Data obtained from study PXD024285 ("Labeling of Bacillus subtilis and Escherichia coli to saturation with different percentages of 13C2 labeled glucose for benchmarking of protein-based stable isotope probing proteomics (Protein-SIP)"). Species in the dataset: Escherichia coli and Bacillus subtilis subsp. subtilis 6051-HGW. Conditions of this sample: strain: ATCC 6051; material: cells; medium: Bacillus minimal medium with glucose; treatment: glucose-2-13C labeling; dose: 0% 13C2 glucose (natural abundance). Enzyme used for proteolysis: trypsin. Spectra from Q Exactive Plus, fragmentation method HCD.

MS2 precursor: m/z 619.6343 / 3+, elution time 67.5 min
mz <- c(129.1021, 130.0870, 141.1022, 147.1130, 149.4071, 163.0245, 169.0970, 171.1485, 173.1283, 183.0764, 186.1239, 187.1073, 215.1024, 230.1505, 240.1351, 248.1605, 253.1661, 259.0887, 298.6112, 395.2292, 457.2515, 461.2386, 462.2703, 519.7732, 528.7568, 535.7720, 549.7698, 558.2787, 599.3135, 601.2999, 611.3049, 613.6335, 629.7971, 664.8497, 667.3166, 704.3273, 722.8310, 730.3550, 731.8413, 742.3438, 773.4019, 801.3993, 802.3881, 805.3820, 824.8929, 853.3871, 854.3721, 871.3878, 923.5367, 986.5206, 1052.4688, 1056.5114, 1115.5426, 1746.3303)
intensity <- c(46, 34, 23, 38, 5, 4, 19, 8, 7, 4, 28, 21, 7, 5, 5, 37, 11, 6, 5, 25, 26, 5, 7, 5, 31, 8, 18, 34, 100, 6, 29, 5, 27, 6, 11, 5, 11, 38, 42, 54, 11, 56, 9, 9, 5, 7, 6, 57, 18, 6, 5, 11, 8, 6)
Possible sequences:
1. IRDVDMAK[+57.0215]EMSEFTK (prob. 0.90)
Modified residues: carbamidomethylation on K8
Formula: C78H129N21O27S2
Mass error: +0.1 ppm
Share of listed intensity explained: 78%
Cleavages seen: 10 of 14
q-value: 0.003
Interpreted peaks: y1 at 147.1130 | y2 at 248.1605 | y3 at 395.2292 | y5 at 611.3049 | y6 at 742.3438 | y7 at 871.3878 | y8 at 1056.5114 | y8++ at 528.7568 | y10++ at 629.7971 | b5 at 599.3135 | b6 at 730.3550 | b7 at 801.3993 | b8 at 986.5206 | b9 at 1115.5426 | b9++ at 558.2787 | b11++ at 667.3166 | b12++ at 731.8413 | b13++ at 805.3820 | y1-H2O at 129.1021 | y1-NH3 at 130.0870 | y2-H2O at 230.1505 | y7-H2O at 853.3871 | y7-NH3 at 854.3721 | b2-NH3 at 253.1661 | b9-NH3++ at 549.7698 | b12-H2O++ at 722.8310 | a7 at 773.4019 | p-H2O+++ at 613.6335 | internal DV-CO at 187.1073 | internal DV at 215.1024